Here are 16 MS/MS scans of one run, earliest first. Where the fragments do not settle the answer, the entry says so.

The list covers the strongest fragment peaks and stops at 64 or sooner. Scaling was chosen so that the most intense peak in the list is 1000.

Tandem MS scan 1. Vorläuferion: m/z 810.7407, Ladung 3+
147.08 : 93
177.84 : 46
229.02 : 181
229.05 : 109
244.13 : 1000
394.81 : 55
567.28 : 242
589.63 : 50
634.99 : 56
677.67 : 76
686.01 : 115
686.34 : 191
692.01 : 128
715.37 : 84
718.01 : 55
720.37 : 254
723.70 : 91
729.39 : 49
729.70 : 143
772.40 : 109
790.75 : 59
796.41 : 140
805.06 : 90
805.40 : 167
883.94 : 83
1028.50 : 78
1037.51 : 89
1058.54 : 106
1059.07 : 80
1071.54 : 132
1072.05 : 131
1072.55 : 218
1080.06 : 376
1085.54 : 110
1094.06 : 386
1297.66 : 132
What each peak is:
* 147.08 = y1 +Q
* 244.13 = y2 +P
* 1297.66 = y12
* 772.40 = b7
* 567.28 = b10++ +SHH
* 729.39 = b13++ +PAR
* 883.94 = b16++ +TAH
* 1037.51 = b19++ +YGS
* 1094.06 = b20++ +L
* 720.37 = b13-H2O++
* 1028.50 = b19-H2O++
* 1085.54 = b20-NH3++
* 805.06 = precursor-NH3+++
* 805.40 = precursor-NH3+++ isotope
Plausible peptides:
1) (carb)-KRGSGKDSHHPARTAHYGSLPQ (prob. 20%)
2) K(carb)RGSGKDSHHPARTAHYGSLPQ (prob. 5%)
3) something unlisted (prob. 75%)

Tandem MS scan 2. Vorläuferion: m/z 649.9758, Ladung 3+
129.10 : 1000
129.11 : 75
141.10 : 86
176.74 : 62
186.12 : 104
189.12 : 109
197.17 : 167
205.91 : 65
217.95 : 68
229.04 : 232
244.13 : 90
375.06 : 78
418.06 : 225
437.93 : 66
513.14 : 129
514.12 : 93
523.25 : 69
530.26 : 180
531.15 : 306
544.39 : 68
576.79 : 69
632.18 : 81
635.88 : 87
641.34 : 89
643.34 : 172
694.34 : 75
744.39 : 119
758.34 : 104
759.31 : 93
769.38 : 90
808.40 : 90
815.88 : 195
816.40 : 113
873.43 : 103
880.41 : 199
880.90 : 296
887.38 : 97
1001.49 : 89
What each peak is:
* 189.12 = y2 +VA
* 186.12 = b2 +GK
* 530.26 = b6
* 643.34 = b7 +L
* 744.39 = b8 +T
* 873.43 = b9 +E
* 1001.49 = b11 +GA
* 694.34 = b14++ +KEE
* 815.88 = b17++ +GGE
* 880.41 = b18++ +E
* 880.90 = b18++ isotope
Plausible peptides:
1) GKEGSALTEGAKEEGGEEVA (prob. 70%)
2) (cam)-KEGSALTEGAKEEGGEEVA (prob. 10%)
3) KE(cam)GSALTEGAKEEGGEEVA (prob. 5%)
4) something unlisted (prob. 15%)

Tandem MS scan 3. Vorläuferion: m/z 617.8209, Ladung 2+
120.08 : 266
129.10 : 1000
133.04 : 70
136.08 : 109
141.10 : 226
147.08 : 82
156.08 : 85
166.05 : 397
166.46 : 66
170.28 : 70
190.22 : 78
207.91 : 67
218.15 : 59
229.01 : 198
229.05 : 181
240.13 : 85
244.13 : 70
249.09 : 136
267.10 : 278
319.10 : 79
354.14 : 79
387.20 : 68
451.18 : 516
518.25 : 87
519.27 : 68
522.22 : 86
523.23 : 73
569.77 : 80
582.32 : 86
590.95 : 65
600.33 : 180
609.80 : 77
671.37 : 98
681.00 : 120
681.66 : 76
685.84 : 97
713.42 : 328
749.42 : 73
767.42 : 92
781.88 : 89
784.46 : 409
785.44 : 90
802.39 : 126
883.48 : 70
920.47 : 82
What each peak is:
* 166.05 = y1 +M(ox)
* 267.10 = y2 +T
* 354.14 = y3 +S
* 451.18 = y4 +P
* 522.22 = y5 +A
* 920.47 = y9
* 600.33 = b5
* 713.42 = b6 +L
* 784.46 = b7 +A
* 249.09 = y2-H2O
* 582.32 = b5-H2O
* 767.42 = b7-NH3
Plausible peptides:
1) KE(cam)ITALAPSTM(ox) (prob. 55%)
2) (cam)-KEITALAPSTM(ox) (prob. 15%)
3) something unlisted (prob. 30%)

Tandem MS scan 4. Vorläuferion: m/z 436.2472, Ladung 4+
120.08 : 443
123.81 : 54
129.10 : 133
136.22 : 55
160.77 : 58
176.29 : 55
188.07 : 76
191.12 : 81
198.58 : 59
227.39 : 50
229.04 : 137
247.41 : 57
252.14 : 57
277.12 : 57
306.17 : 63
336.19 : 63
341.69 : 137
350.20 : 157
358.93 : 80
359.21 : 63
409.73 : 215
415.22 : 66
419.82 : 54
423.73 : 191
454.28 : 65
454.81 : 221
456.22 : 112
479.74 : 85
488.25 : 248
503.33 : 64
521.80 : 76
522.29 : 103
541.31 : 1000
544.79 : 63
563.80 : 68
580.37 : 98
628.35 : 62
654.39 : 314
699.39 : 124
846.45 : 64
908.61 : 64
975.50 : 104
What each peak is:
* 359.21 = y3 +PRS
* 541.31 = y5 +LS(-h2o)
* 654.39 = y6 +I
* 522.29 = y9++ +FEL
* 628.35 = b6
* 699.39 = b7 +A
* 350.20 = b7++
* 846.45 = b8 +F
* 423.73 = b8++
* 975.50 = b9 +E
* 488.25 = b9++
* 544.79 = b10++ +L
* 306.17 = b6-NH3++
* 341.69 = b7-NH3++
* 415.22 = b8-NH3++
* 479.74 = b9-NH3++
* 277.12 = int(FE)
* 120.08 = imm. F
Plausible peptides:
1) KRASGQAFELILS(-h2o)PRS (prob. 35%)
2) KRASGQAFELILSPRS(-h2o) (prob. 5%)
3) something unlisted (prob. 60%)

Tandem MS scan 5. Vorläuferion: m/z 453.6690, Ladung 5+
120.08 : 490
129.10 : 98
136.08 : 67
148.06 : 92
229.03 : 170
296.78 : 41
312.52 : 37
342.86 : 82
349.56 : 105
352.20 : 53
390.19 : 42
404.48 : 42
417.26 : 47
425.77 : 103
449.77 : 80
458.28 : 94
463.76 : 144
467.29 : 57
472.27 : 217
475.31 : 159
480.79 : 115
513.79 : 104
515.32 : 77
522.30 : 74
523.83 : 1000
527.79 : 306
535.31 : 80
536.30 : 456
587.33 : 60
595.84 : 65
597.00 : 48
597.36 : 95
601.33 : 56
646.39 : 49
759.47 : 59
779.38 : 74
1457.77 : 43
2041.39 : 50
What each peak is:
* 425.77 = y7++
* 475.31 = y8++ +V
* 523.83 = y9++ +P
* 349.56 = y9+++
* 597.36 = y10++ +F
* 472.27 = b9++
* 536.30 = b10++ +Q
* 417.26 = y7-NH3++
* 515.32 = y9-NH3++
* 463.76 = b9-NH3++
* 527.79 = b10-NH3++
* 601.33 = b11-NH3++
* 120.08 = imm. F
Plausible peptides:
1) KSRSSRAGLQFPVGRVHRLL (prob. 90%)
Theoretical neutral mass: 2263.3138 Da
Explained intensity: 65%
Cleavages seen: 5 of 19

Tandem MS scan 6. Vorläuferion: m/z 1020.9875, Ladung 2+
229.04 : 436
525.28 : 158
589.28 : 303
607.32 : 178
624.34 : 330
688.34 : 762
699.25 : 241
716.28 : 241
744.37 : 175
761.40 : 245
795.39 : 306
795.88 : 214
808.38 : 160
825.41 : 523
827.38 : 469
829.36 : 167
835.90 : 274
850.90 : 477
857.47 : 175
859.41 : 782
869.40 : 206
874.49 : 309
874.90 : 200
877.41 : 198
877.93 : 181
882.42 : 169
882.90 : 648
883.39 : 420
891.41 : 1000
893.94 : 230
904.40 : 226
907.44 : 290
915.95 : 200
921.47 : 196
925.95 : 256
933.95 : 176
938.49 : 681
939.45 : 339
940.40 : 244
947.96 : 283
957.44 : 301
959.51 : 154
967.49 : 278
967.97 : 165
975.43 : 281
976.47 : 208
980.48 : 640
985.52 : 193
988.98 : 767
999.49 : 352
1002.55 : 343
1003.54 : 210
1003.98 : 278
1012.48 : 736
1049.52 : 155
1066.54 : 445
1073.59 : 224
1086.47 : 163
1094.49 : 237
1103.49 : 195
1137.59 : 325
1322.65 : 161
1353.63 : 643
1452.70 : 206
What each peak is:
* 904.40 = y9
* 975.43 = y10 +A
* 1103.49 = y11 +Q
* 1353.63 = y13 +HI
* 1452.70 = y14 +V
* 925.95 = y17++ +REI
* 589.28 = b4
* 688.34 = b5 +V
* 825.41 = b6 +H
* 938.49 = b7 +I
* 1066.54 = b8 +Q
* 1137.59 = b9 +A
* 1322.65 = b11 +GQ
* 827.38 = b14++ +C(cam)GN
* 891.41 = b15++ +Q
* 947.96 = b16++ +I
* 976.47 = b17++ +G
* 1086.47 = y11-NH3
* 525.28 = b4-CH4SO
* 624.34 = b5-CH4SO
* 761.40 = b6-CH4SO
* 808.38 = b6-NH3
* 874.49 = b7-CH4SO
* 921.47 = b7-NH3
* 1049.52 = b8-NH3
* 1073.59 = b9-CH4SO
* 882.42 = b15-H2O++
* 882.90 = b15-NH3++
* 939.45 = b16-NH3++
* 967.97 = b17-NH3++
* 1012.48 = precursor-NH3++
Plausible peptides:
1) (carb)-M(ox)REIVHIQAGQC(cam)GNQIGA (prob. 40%)
2) (carb)-M(ox)REIVHLQAGQC(cam)GNQIGA (prob. 40%)
3) something unlisted (prob. 20%)

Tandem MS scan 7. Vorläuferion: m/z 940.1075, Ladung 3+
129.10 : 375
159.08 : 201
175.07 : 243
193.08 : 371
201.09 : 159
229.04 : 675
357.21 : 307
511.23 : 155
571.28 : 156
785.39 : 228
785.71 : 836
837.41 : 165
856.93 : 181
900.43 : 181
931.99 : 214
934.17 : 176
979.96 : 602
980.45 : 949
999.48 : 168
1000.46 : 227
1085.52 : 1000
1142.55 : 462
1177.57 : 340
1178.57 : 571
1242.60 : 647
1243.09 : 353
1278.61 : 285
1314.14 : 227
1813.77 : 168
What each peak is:
* 193.08 = y2 +SS
* 357.21 = b3 +KDI
* 900.43 = b15++
* 980.45 = b16++ +C(cam)
* 1085.52 = b18++ +PL
* 1142.55 = b19++ +N
* 1242.60 = b21++ +AE
* 175.07 = y2-H2O
Plausible peptides:
1) KDIPN(deam)ENEAQFQIRDC(cam)PLNAEAASS (prob. 30%)
2) KDIPNEN(deam)EAQFQIRDC(cam)PLNAEAASS (prob. 30%)
3) KDIPNENEAQFQ(deam)IRDC(cam)PLNAEAASS (prob. 10%)
4) KDIPNENEAQ(deam)FQIRDC(cam)PLNAEAASS (prob. 10%)
5) something unlisted (prob. 20%)

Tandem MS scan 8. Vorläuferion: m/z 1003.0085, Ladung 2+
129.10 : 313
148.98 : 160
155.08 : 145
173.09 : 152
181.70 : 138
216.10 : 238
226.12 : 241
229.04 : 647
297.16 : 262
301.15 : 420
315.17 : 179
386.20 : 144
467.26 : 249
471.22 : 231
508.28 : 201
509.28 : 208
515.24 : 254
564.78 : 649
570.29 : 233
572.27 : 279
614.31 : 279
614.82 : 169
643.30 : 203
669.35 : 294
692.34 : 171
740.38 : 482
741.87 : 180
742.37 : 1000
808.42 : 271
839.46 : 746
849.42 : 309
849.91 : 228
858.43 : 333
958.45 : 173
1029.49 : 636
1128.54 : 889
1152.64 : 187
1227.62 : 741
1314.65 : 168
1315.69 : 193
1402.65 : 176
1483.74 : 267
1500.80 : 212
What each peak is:
* 386.20 = b3 +KEQ
* 572.27 = b5 +AN(deam)
* 643.30 = b6 +A
* 742.37 = b7 +V
* 958.45 = b9 +SE
* 1029.49 = b10 +A
* 515.24 = b10++
* 1128.54 = b11 +V
* 564.78 = b11++
* 1227.62 = b12 +V
* 614.31 = b12++
* 1314.65 = b13 +S
* 858.43 = b17++
* 173.09 = y2-H2O
* 692.34 = b14-H2O++
* 1483.74 = b15-NH3
* 741.87 = b15-H2O++
* 849.42 = b17-H2O++
* 849.91 = b17-NH3++
* 216.10 = int(NT)
* 297.16 = int(VNT-H2O)
* 301.15 = int(SVN)
* 315.17 = int(VNT)
Plausible peptides:
1) KEQAN(deam)AVSEAVVSSVNTVAT (prob. 95%)
Theoretical neutral mass: 2004.0011 Da
Explained intensity: 60%
Cleavages seen: 10 of 19

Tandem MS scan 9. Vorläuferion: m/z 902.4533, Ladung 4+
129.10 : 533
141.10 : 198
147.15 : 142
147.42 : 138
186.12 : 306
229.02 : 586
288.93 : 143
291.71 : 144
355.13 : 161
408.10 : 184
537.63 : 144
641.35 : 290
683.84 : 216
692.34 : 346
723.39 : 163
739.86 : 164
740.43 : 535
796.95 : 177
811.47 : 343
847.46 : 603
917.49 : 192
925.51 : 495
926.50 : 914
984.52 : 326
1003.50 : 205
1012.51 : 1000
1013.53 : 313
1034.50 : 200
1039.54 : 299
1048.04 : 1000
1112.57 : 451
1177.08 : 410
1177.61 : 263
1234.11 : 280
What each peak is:
* 796.95 = y15++
* 847.46 = y16++ +T
* 926.50 = y18++ +GT
* 1012.51 = y20++ +GD
* 1048.04 = y21++ +A
* 1112.57 = y22++ +E
* 1177.08 = y23++ +E
* 1234.11 = y24++ +N
* 186.12 = b1 +(cam)-K
* 641.35 = b5
* 740.43 = b6 +V
* 811.47 = b7 +A
* 925.51 = b8 +N
* 1039.54 = b9 +N
* 692.34 = b12++ +TNE
* 917.49 = y18-H2O++
* 1003.50 = y20-H2O++
* 141.10 = b2-H2O++
* 683.84 = b12-NH3++
Plausible peptides:
1) (cam)-KLVQDVANNTNEEAGDGTTTATVLARSIAKEGFE (prob. 15%)
2) KLVQD(cam)VANNTNEEAGDGTTTATVLARSIAKEGFE (prob. 15%)
3) K(cam)LVQDVANNTNEEAGDGTTTATVLARSIAKEGFE (prob. 5%)
4) something unlisted (prob. 65%)

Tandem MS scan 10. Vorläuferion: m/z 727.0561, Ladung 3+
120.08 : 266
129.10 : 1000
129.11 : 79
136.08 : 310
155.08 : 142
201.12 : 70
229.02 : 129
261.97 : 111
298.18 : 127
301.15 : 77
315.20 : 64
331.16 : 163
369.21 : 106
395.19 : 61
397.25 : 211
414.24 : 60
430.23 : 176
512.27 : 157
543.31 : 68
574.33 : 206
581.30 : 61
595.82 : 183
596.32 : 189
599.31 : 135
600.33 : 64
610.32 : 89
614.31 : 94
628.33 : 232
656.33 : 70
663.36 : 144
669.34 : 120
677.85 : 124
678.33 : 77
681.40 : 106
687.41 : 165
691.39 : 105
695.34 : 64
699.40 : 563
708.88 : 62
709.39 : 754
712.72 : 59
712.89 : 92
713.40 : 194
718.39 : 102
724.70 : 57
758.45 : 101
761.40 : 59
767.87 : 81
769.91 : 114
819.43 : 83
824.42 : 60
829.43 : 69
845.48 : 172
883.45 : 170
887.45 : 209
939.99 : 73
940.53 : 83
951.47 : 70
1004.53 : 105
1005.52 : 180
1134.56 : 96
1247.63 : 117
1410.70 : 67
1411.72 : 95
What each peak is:
* 574.33 = y5
* 687.41 = y6 +L
* 758.45 = y7 +A
* 845.48 = y8 +S
* 1005.52 = y9 +C(cam)
* 1134.56 = y10 +E
* 1247.63 = y11 +L
* 1410.70 = y12 +Y
* 769.91 = y13++ +K
* 819.43 = y14++ +V
* 883.45 = y16++ +GA
* 939.99 = y17++ +I
* 1004.53 = y18++ +E
* 301.15 = b2 +(carb)-KE
* 414.24 = b3 +I
* 761.40 = y13-NH3++
* 129.11 = imm. R
* 136.08 = imm. Y
Plausible peptides:
1) (carb)-KEIGAVKYLEC(cam)SALTQRGL (prob. 65%)
2) K(carb)EIGAVKYLEC(cam)SALTQRGL (prob. 15%)
3) something unlisted (prob. 20%)

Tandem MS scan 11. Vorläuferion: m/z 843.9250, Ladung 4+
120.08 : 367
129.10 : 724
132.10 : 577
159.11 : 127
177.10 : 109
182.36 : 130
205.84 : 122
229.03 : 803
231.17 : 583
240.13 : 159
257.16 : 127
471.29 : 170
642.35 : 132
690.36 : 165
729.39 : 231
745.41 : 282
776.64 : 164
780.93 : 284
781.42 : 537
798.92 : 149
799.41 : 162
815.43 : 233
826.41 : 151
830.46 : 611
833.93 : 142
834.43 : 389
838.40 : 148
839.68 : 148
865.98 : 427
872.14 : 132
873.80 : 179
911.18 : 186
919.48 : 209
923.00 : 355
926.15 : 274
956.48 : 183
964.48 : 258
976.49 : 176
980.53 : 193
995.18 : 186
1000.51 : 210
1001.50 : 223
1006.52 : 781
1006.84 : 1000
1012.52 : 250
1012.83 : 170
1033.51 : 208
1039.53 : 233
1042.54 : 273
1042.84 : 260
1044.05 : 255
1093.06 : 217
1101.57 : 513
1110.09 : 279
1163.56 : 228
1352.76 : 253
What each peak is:
* 132.10 = y1 +L
* 231.17 = y2 +V
* 257.16 = b2 +KQ
* 471.29 = b4 +TI
* 642.35 = b6 +GN
* 729.39 = b7 +S
* 798.92 = b15++
* 834.43 = b16++ +A
* 919.48 = b18++ +VA
* 976.49 = b19++ +N
* 1033.51 = b20++ +N
* 240.13 = b2-NH3
* 120.08 = b2-H2O++
* 839.68 = precursor-NH3++++
Plausible peptides:
1) KQTIGNSC(cam)GTIGLIH(ox)AVANNQDKLGFEDGSVL (prob. 35%)
2) something unlisted (prob. 65%)

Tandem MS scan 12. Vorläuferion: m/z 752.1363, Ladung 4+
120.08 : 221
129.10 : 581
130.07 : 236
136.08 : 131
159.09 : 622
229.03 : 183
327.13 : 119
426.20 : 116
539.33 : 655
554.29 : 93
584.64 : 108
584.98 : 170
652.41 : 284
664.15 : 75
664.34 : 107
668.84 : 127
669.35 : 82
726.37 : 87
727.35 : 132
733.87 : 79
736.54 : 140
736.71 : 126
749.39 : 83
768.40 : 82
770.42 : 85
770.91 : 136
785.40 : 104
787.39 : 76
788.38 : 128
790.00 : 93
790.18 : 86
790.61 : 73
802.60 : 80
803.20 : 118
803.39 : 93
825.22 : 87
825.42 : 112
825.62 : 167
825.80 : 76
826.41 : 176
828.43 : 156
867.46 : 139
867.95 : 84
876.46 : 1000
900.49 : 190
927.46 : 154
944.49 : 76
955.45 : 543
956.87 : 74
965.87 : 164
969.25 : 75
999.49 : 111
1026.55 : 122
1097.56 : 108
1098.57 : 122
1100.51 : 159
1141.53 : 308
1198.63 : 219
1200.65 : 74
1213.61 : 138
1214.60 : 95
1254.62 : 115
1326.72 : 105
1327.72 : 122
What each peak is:
* 539.33 = y5
* 652.41 = y6 +I
* 927.46 = y8 +C(cam)D
* 1026.55 = y9 +V
* 1097.56 = y10 +A
* 1198.63 = y11 +T
* 1326.72 = y12 +K
* 770.42 = y14++ +NV
* 876.46 = y16++ +PN(deam)
* 584.64 = y16+++
* 1213.61 = y21++
* 727.35 = b6
* 826.41 = b7 +V
* 955.45 = b8 +E
* 1141.53 = b9 +W
* 1254.62 = b10 +I
* 867.46 = y16-H2O++
* 867.95 = y16-NH3++
* 327.13 = int(PN(deam)N)
* 426.20 = int(PN(deam)NV)
* 120.08 = imm. F
* 136.08 = imm. Y
* 159.09 = imm. W
* 584.98 = y16+++ isotope
* 1098.57 = y10 isotope
* 1327.72 = y12 isotope
Plausible peptides:
1) KNSSYFVEWIPN(deam)NVKTAVC(cam)DIPPRGL (prob. 60%)
2) KNSSYFVEWIPNN(deam)VKTAVC(cam)DIPPRGL (prob. 40%)

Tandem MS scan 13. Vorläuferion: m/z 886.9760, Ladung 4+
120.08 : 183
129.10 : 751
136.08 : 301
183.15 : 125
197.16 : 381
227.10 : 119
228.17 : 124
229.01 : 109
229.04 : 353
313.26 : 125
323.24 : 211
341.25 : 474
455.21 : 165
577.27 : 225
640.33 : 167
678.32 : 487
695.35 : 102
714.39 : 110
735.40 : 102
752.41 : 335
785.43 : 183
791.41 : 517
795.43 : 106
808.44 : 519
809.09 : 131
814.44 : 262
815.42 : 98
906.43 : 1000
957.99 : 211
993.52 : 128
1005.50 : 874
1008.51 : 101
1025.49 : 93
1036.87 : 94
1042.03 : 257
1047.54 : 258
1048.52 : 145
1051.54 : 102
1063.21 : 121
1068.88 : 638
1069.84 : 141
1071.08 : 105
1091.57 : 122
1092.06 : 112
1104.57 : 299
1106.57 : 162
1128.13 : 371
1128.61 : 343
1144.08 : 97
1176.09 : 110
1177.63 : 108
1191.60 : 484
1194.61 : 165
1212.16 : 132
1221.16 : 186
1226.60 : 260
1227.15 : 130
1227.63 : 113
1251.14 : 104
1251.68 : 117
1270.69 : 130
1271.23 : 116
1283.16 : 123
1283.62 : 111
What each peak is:
* 577.27 = y4
* 678.32 = y5 +T
* 791.41 = y6 +L
* 906.43 = y7 +D
* 1005.50 = y8 +V
* 1104.57 = y9 +V
* 1191.60 = y10 +S
* 1176.09 = y21++
* 1226.60 = y22++ +T
* 1283.16 = y23++ +L
* 993.52 = y27+++
* 1068.88 = y29+++ +PE
* 1106.57 = y30+++ +I
* 228.17 = b2 +KV
* 341.25 = b3 +I
* 735.40 = b14++
* 1071.08 = b20++
* 714.39 = b20+++
* 752.41 = b21+++ +N
* 1177.63 = b22++ +V
* 785.43 = b22+++
* 1221.16 = b23++ +S
* 814.44 = b23+++
* 1270.69 = b24++ +V
* 1194.61 = y22-CH4SO++
* 323.24 = b3-H2O
* 1212.16 = b23-H2O++
* 313.26 = a3
* 227.10 = int(PE)
* 455.21 = int(PELN(deam))
* 640.33 = int(PELN(deam)GK)
* 120.08 = imm. F
Plausible peptides:
1) KVIPELN(deam)GKLTGM(ox)AFRVPTANVSVVDLTC(cam)RLE (prob. 90%)
Theoretical neutral mass: 3543.8793 Da
Explained intensity: 58%
Cleavages seen: 16 of 31

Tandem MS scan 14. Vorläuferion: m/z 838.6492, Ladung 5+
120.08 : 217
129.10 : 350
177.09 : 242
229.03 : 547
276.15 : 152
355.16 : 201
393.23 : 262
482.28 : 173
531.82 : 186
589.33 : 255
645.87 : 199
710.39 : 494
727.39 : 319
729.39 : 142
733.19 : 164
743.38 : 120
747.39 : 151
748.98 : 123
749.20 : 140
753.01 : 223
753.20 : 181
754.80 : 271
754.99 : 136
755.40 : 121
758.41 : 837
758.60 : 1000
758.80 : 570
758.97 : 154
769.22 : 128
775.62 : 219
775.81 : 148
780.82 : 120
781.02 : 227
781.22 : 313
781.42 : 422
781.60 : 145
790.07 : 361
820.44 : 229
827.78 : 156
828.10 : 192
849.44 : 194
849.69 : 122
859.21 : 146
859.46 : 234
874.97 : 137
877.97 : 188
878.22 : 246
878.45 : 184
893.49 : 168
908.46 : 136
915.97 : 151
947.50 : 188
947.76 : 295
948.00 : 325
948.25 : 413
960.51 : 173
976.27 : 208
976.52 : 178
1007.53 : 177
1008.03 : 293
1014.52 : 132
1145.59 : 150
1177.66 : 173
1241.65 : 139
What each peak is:
* 177.09 = y2 +TG
* 393.23 = b3 +(fo)-KHV
* 482.28 = b8++
* 531.82 = b9++ +V
* 1177.66 = b10 +D
* 589.33 = b10++
* 645.87 = b11++ +L
* 710.39 = b12++ +E
* 276.15 = b2-H2O
* 129.10 = a1
* 120.08 = imm. F
Plausible peptides:
1) (fo)-KHVPRAVFVDLEPTVIDEVRTGTYRQLFHPEQLITG (prob. 25%)
2) something unlisted (prob. 75%)

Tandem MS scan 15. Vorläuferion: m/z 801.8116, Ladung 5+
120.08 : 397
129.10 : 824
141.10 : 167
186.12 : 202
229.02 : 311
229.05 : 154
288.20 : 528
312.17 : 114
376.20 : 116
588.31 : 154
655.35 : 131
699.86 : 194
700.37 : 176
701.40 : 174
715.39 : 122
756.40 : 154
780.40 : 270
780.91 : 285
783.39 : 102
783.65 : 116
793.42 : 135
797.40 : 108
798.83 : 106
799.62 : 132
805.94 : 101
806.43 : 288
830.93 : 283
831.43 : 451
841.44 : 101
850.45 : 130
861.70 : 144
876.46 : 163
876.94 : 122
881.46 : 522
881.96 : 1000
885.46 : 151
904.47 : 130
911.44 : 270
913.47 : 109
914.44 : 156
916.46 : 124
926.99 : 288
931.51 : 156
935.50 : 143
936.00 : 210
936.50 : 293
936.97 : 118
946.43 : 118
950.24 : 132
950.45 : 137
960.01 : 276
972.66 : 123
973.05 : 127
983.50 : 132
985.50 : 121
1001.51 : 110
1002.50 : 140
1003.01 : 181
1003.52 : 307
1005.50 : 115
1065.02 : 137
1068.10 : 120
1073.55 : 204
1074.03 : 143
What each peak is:
* 288.20 = y2 +LR
* 588.31 = y5 +NAD
* 701.40 = y6 +L
* 780.40 = y13++
* 830.93 = y14++ +T
* 881.46 = y15++ +T
* 1003.01 = y18++ +SGV
* 699.86 = b12++
* 756.40 = b13++ +L
* 805.94 = b14++ +V
* 935.50 = b17++ +SAT
* 1073.55 = b10-NH3
* 876.46 = b16-NH3++
* 926.99 = b17-NH3++
* 120.08 = imm. F
* 780.91 = y13++ isotope
* 831.43 = y14++ isotope
* 881.96 = y15++ isotope
* 936.00 = b17++ isotope
* 936.50 = b17++ 2nd isotope
* 1003.52 = y18++ isotope
Plausible peptides:
1) KLTTPTYGDLNH(cam)LVSATMSGVTTC(cam)LRFPGQLNADLR (prob. 20%)
2) KLTTPTYGD(cam)LNHLVSATMSGVTTC(cam)LRFPGQLNADLR (prob. 10%)
3) something unlisted (prob. 70%)

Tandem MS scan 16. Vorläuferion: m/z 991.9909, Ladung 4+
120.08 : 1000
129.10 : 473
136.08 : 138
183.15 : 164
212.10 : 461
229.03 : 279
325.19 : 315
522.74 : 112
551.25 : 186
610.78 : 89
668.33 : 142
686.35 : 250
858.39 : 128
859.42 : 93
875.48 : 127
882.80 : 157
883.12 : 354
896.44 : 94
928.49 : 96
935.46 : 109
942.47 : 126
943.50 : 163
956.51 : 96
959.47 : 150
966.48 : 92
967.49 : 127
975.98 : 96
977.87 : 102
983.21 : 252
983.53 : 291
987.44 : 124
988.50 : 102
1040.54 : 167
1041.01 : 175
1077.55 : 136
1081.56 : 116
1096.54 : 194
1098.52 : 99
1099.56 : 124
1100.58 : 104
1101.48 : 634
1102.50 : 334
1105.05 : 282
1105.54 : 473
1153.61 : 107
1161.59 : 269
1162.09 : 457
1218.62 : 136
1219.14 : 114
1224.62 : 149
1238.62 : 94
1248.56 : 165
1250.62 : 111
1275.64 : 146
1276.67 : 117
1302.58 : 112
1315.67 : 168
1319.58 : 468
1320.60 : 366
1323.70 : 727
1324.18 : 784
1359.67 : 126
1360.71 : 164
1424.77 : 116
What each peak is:
* 668.33 = y6
* 896.44 = y8 +ID
* 967.49 = y9 +A
* 1224.62 = y11 +KE
* 1323.70 = y12 +V
* 875.48 = y16++
* 1040.54 = y19++ +NSE
* 1105.05 = y20++ +E
* 1161.59 = y21++ +L
* 882.80 = y24+++ +PNI
* 686.35 = b6
* 858.39 = b8 +GD
* 987.44 = b9 +E
* 522.74 = b10++ +G
* 1101.48 = b11 +G
* 551.25 = b11++
* 1248.56 = b12 +F
* 1319.58 = b13 +A
* 1096.54 = y20-NH3++
* 1302.58 = b13-NH3
* 325.19 = int(PNI)
* 120.08 = imm. F
* 136.08 = imm. Y
* 1105.54 = y20++ isotope
* 1162.09 = y21++ isotope
Plausible peptides:
1) KD(cam)ATNVGDEGGFAPNILENSEALELVKEAIDKAGYTE (prob. 20%)
2) KDATNVGD(cam)EGGFAPNILENSEALELVKEAIDKAGYTE (prob. 5%)
3) something unlisted (prob. 75%)

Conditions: The origin of the sample is Homo sapiens. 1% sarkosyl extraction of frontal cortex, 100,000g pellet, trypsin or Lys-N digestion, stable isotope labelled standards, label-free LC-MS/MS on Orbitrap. Conditions of this sample: material: frontal cortex; clinical group: Alzheimer's disease. Proteolysis: Lys-N. Instrument: Orbitrap Eclipse (fragmentation by HCD).